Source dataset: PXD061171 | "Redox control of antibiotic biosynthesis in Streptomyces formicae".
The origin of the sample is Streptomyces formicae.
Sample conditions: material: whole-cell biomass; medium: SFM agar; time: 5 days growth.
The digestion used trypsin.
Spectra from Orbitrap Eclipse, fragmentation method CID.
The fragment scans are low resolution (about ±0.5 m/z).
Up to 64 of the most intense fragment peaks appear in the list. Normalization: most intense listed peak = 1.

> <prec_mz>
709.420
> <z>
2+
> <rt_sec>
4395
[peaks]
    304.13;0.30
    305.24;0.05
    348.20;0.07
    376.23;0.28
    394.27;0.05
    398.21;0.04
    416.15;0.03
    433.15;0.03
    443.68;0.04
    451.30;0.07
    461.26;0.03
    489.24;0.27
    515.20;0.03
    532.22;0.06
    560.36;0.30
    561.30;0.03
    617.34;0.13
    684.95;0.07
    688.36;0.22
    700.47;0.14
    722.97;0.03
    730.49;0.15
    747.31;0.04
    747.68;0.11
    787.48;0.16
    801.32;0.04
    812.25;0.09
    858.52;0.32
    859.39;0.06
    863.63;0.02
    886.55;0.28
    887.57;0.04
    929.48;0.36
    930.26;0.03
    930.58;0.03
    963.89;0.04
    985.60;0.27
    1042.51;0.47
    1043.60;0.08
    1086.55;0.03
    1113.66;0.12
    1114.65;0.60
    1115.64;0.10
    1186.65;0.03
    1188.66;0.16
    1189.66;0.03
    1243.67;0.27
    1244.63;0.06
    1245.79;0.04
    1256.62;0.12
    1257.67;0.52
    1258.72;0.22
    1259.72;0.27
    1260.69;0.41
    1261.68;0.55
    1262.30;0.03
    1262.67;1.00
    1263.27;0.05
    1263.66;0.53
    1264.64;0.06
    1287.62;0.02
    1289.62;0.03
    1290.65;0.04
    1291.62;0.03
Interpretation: (tmtpro)-ALAGLGVVEER 99%
Mods: a TMTpro tag on the N-terminus | Theoretical neutral mass: 1416.8261 Da | Intensity explained: 51% | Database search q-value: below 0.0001 | Observed mass: 1416.825 Da | Stretches of unproven order: none
Identified fragments: y2 304.13, a1 348.20, b1 376.23, y3-NH3 416.15, y3 433.15, a2 461.26, b2 489.24, y4-NH3 515.20, y4 532.22, b3 560.36, b3 iso1 561.30, b4 617.34, y6 688.36, parent-H2O^2 700.47, b5 730.49, b6 787.48, y7 801.32, y8 858.52, y8 iso1 859.39, b7 886.55, b7 iso1 887.57, y9 929.48, b8 985.60, y10 1042.51, y10 iso1 1043.60, b9 1114.65, b9 iso1 1115.64, b10 1243.67, b10 iso1 1244.63